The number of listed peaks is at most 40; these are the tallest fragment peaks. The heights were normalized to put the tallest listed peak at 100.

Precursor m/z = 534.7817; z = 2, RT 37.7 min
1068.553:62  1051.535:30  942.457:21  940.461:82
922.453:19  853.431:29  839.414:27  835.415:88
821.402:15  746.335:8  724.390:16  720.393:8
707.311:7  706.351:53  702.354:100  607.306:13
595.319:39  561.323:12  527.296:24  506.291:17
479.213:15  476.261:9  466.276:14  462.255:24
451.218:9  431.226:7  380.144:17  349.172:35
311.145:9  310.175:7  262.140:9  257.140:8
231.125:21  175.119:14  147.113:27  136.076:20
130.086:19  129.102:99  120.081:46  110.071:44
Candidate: KSEYVISDK, 99%
Elemental formula: C47H77N11O17
Mass error: -1.0 ppm
Cleavages seen: 8 of 8
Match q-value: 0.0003
Measured neutral mass: 1067.549 Da
Residues the ladder does not order: none
Peak annotations: 129.102 is y1-18, 835.415 is y7-18, 940.461 is y8, 1068.553 is precursor, 349.172 is y3, 853.431 is y7, 147.113 is y1, 462.255 is y4, 136.076 is immonium Y, 922.453 is b8, 130.086 is y1-17, 380.144 is int. SEY, 724.390 is y6, 479.213 is int. SEYV, 607.306 is b5, 561.323 is y5, 262.140 is y2, 720.393 is b6

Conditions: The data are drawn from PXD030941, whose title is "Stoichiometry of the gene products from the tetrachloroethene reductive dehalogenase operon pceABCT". Protease: trypsin. Measurements were performed with Orbitrap Exploris 480 as the instrument.